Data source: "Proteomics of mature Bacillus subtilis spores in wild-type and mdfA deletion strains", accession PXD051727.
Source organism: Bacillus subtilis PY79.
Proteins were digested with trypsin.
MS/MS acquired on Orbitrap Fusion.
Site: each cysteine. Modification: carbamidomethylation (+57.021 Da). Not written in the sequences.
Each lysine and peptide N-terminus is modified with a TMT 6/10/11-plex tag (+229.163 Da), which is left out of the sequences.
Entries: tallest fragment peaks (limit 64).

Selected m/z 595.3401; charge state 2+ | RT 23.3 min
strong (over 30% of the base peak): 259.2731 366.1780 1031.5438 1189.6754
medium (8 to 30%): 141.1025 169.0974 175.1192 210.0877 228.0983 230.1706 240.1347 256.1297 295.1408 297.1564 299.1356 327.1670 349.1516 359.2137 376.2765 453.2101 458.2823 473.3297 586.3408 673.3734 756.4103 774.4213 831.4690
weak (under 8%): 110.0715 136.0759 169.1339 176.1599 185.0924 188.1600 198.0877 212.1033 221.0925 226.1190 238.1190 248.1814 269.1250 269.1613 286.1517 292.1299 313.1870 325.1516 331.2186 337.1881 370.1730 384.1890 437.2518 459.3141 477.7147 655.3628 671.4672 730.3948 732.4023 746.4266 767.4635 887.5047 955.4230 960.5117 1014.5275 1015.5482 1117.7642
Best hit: EVQSTLQR
Match confidence: very high, 99%
Modified residues: only the fixed ones
Elemental formula: C47[13C]4H89N14[15N]O17
Mass error: -0.8 ppm
Explained intensity: 33%
Bond coverage: 7 of 7
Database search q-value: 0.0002
Species: Bacillus subtilis
Precursor neutral mass: 1188.666 Da
Order not shown by the fragments: none
Peak labels: {"y1+": 175.1192, "intact tag": 230.1706, "y2-NH3+": 286.1517, "a1+": 331.2186, "b1+": 359.2137, "b2+": 458.2823, "b3+": 586.3408, "b4-H2O+": 655.3628, "b4+": 673.3734, "y6+": 732.4023, "a5+": 746.4266, "b5-H2O+": 756.4103, "b5+": 774.4213, "y7+": 831.4690, "b6+": 887.5047, "precursor+": 1189.6754}